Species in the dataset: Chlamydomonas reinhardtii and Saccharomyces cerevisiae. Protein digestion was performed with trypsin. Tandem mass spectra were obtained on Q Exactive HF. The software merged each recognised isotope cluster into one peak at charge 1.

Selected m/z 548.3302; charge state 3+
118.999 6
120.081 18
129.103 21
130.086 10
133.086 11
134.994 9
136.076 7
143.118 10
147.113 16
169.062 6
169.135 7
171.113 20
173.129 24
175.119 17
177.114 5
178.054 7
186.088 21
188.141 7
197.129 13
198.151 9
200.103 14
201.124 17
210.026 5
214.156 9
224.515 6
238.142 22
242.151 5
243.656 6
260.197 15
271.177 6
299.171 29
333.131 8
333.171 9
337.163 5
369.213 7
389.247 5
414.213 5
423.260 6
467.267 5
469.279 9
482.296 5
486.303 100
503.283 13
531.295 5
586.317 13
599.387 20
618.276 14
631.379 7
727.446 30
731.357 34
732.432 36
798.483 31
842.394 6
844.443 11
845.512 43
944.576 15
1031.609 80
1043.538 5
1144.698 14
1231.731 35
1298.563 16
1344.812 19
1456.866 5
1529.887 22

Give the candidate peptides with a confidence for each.
LGQLSISVITKNELK (near certain)

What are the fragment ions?
y1-H2O (129.10) | y1-NH3 (130.09) | a2 (143.12) | y1 (147.11) | b2 (171.11) | int LS-CO (173.13) | int GQ (186.09) | int LS (201.12) | int QL-CO (214.16) | int QL (242.15) | y2 (260.20) | a3 (271.18) | b3 (299.17) | y7(2+) (423.26) | y4 (503.28) | y5 (631.38) | y6 (732.43) | b8 (798.48) | y7 (845.51) | y8 (944.58) | y9 (1031.61) | y10 (1144.70) | y11 (1231.73) | y12 (1344.81) | y14 (1529.89)